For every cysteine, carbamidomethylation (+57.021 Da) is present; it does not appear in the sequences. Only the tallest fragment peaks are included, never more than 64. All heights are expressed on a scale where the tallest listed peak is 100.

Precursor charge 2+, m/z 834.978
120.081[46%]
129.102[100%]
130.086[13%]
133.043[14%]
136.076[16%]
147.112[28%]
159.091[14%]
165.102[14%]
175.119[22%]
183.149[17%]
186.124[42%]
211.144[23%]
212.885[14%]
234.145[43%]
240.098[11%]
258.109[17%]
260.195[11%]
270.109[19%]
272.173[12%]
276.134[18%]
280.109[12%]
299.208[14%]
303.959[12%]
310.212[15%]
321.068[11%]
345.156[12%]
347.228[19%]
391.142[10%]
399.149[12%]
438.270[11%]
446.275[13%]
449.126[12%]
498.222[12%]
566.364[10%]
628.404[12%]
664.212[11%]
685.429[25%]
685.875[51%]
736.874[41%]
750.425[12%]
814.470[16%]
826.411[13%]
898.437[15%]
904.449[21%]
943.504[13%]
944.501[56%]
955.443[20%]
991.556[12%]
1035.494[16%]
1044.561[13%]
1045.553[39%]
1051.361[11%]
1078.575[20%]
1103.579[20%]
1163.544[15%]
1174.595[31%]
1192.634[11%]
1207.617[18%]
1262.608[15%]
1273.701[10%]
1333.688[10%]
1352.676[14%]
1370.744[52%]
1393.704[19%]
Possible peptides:
1) LGKPGLGGSSGLAGAWLK (probable)
Chemical formula: C76H125N21O21; Calculated monoisotopic mass: 1667.9359 Da; Matched intensity: 29%; Protein match: Methylated-DNA--protein-cysteine methyltransferase (MGMT, P16455); Order not fixed by the main ion series: L1-K3, G5-L6, G7-A15
Peak labels: 129.10 -> y1-H2O+, 1370.74 -> y15+, 685.88 -> y15++, 147.11 -> y1+, 1078.58 -> b13-NH3+, 1103.58 -> y12+, 299.21 -> b3+, 159.09 -> imm. W, 446.28 -> y3+, 130.09 -> y1-NH3+, 750.43 -> b9-NH3+, 260.20 -> y2+, 566.36 -> b6+, 1273.70 -> y14+

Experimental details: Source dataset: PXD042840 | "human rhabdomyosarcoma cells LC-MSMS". This sample is of Homo sapiens origin. Recorded for this sample: strain: RD cell line; EV-A71 strain H; material: cells; medium: DMEM with 2% FBS; treatment: EV-A71 infection + Pien Tze Huang; dose: 20 µg/mL Pien Tze Huang; MOI 0.01; time: 24 h. Digested with trypsin. Instrument: Q Exactive HF (fragmentation by HCD).